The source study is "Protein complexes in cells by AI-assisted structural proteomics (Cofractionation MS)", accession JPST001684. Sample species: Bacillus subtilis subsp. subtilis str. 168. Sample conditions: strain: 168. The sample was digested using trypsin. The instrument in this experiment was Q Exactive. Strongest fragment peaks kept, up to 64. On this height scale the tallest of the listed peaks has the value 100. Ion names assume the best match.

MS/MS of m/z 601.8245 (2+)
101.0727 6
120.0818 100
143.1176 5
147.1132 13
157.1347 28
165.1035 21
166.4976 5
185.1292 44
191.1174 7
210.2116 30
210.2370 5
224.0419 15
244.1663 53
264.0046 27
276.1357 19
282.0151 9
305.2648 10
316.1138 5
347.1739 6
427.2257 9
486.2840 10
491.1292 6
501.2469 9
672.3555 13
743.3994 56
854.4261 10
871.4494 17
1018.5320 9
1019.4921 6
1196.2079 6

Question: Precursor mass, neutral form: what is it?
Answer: 1201.634 Da, where the mass equals 2 times (m/z − 1.00728).

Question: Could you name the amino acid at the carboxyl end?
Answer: That is lysine (K).

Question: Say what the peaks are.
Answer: 147.11 [y1 +K] | 244.17 [y2 +P] | 486.28 [y4 +EL] | 672.36 [y6 +GE] | 743.40 [y7 +A] | 871.45 [y8 +Q] | 1018.53 [y9 +F] | 185.13 [b2 +IA] | 854.43 [y8-NH3] | 427.23 [y8-H2O++] | 501.25 [y9-NH3++] | 157.13 [a2] | 276.14 [internal FQ] | 316.11 [internal GEE] | 347.17 [internal AFQ] | 101.07 [immonium Q] | 120.08 [immonium F]

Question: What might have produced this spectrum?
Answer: IAFQAGEELPK
Confidence: near certain

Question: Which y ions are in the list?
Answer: y1, y2, y4, y6, y7, y8 and y9.

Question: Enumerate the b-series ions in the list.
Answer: b2.